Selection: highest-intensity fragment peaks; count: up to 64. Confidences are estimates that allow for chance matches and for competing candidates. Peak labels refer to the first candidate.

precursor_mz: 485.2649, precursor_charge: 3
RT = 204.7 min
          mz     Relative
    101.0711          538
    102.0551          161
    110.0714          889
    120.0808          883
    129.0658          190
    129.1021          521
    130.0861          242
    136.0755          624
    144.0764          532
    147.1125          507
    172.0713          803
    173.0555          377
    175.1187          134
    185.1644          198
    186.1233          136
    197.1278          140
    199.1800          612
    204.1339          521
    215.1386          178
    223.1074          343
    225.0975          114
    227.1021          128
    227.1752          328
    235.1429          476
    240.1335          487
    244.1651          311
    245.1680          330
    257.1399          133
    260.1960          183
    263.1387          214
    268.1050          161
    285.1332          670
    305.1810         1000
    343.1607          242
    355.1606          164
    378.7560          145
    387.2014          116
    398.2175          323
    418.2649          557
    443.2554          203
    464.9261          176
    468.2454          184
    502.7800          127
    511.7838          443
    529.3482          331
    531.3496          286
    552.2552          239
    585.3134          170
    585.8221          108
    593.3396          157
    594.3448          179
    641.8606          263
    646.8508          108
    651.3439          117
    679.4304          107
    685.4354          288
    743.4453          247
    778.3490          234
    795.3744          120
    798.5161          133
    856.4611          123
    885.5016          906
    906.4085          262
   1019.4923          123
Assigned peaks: 147.1125: y1; 204.1339: y2; 305.1810: y3; 418.2649: y4; 531.3496: y5; 885.5016: y8; 443.2554: y8++; 511.7838: y9++; 585.3134: y10++; 641.8606: y11++; 172.0713: b1; 795.3744: b6; 129.1021: y1-H2O; 130.0861: y1-NH3; 186.1233: y2-H2O; 502.7800: y9-H2O++; 552.2552: b4-NH3; 778.3490: b6-NH3; 906.4085: b7-NH3; 1019.4923: b8-NH3; 144.0764: a1; 197.1278: int IT-H2O; 199.1800: int LI-CO; 215.1386: int IT; 227.1021: int PE; 227.1752: int LI; 257.1399: int FH-CO; 285.1332: int FH; 355.1606: int PEQ; 398.2175: int LFH; 468.2454: int PEQL; 101.0711: immonium Q; 102.0551: immonium E; 110.0714: immonium H; 120.0808: immonium F
Match: (carb)-QLFHPEQLITGK
P(correct): 80%
Also possible: (carb)-QIFHPEQLITGK - 20%

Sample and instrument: Taxon: Homo sapiens. Sample conditions: material: cell line; strain: 59M. Digestion of the proteins employed trypsin. Precursor fragmentation: HCD.